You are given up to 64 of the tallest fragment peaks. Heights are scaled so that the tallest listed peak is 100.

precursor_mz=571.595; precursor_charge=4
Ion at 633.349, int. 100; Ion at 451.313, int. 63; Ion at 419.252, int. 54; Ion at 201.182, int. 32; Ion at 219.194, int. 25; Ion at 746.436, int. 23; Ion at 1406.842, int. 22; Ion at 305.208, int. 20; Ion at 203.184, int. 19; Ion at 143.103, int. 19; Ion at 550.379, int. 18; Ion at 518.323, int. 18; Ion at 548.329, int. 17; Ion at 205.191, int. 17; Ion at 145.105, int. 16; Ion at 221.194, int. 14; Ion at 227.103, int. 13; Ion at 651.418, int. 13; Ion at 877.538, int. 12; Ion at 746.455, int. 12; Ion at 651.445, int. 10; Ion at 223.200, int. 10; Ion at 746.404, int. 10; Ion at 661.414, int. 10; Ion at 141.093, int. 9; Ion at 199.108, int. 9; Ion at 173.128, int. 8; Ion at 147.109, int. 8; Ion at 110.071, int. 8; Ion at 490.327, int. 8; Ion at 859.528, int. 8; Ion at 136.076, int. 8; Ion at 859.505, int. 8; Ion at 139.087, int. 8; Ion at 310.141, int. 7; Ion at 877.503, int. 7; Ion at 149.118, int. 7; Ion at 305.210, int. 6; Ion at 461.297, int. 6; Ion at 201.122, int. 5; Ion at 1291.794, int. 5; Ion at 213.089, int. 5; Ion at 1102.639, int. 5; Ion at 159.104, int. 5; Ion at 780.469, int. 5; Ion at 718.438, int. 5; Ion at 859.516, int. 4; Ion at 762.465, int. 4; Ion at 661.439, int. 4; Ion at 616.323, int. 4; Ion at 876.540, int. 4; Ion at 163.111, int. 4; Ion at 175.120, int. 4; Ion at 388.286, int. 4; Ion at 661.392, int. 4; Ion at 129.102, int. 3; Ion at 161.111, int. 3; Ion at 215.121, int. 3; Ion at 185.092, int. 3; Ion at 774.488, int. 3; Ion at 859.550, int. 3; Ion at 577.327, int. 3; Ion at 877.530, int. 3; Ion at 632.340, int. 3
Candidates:
  (+304.21)-NVDILK(+304.21)DPETVK(+304.21) 99%
Share of listed intensity explained: 54% | Backbone bonds with an ion: 11 of 11 | Protein: Importin N-terminal domain-containing protein (XPO1, A0ABI7VS72) | Taxon: Felis catus | Neutral mass: 2282.351 Da
Annotated peaks: 173.128 = int. TV-CO | 185.092 = int. DP-CO | 199.108 = int. PE-CO | 201.122 = int. TV | 213.089 = int. DP | 227.103 = int. PE | 305.210 = cleaved tag | 419.252 = b1 | 451.313 = y1 | 490.327 = a2 | 518.323 = b2 | 548.329 = int. K(+304.21)D | 550.379 = y2 | 616.323 = b3-NH3 | 633.349 = b3 | 651.445 = y3 | 661.414 = int. LK(+304.21)D | 718.438 = a4 | 746.436 = b4 | 762.465 = y4-H2O | 780.469 = y4 | 859.516 = b5 | 877.530 = y5 | 1291.794 = b6 | 1406.842 = b7

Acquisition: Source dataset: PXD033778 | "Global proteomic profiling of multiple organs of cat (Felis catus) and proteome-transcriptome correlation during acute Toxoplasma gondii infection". This one is from Felis catus. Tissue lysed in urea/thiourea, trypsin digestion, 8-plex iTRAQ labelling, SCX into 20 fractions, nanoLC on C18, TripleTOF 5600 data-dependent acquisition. Sample conditions: time: 7 days post-infection. Peptides were produced with trypsin as the protease. Spectra were acquired on TripleTOF 5600.